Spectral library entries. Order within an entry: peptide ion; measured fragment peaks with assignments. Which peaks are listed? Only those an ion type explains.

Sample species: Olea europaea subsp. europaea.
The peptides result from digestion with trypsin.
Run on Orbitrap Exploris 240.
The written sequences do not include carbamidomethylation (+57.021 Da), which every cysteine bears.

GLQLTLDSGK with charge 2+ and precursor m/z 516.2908
861.467(16) "y8"
844.431(21) "y8-NH3"
733.409(48) "y7"
620.322(61) "y6"
519.277(24) "y5"
422.235(32) "y8-H2O++"
406.196(42) "y4"
299.172(23) "b3"
291.165(48) "y3"
242.150(9) "internal LQ"
215.139(17) "internal LT"
214.155(8) "internal LQ-CO"
204.135(14) "y2"
197.128(16) "internal LT-H2O"
187.144(7) "internal LT-CO"
187.108(8) "y2-NH3"
186.124(8) "y2-H2O"
171.113(37) "b2"
147.113(28) "y1"
143.118(100) "a2"
130.086(11) "y1-NH3"
129.102(25) "y1-H2O"
Probability: 99%

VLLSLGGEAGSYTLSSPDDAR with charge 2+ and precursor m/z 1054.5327
1782.793(21) "y18"
1695.792(13) "y17"
1583.700(100) "y16 13C"
1582.690(89) "y16"
1525.661(33) "y15"
1468.648(15) "y14"
1339.614(53) "y13"
1268.565(57) "y12"
1250.559(8) "y12-H2O"
1211.554(23) "y11"
1124.522(19) "y10"
961.459(34) "y9"
860.418(23) "y8"
769.449(7) "b8"
747.330(57) "y7"
660.295(25) "y6"
573.265(40) "y5"
413.276(21) "b4"
395.266(36) "b4-H2O"
385.278(7) "a4"
361.184(26) "y3"
326.245(15) "b3"
314.209(14) "internal LLS"
296.197(20) "internal LLS-H2O"
246.156(88) "y2"
227.177(9) "internal LL"
213.160(75) "b2"
201.124(12) "internal LS"
185.164(40) "a2"
175.119(20) "y1"
173.129(7) "internal LS-CO"
136.075(35) "Imm-Y"
Probability: 99%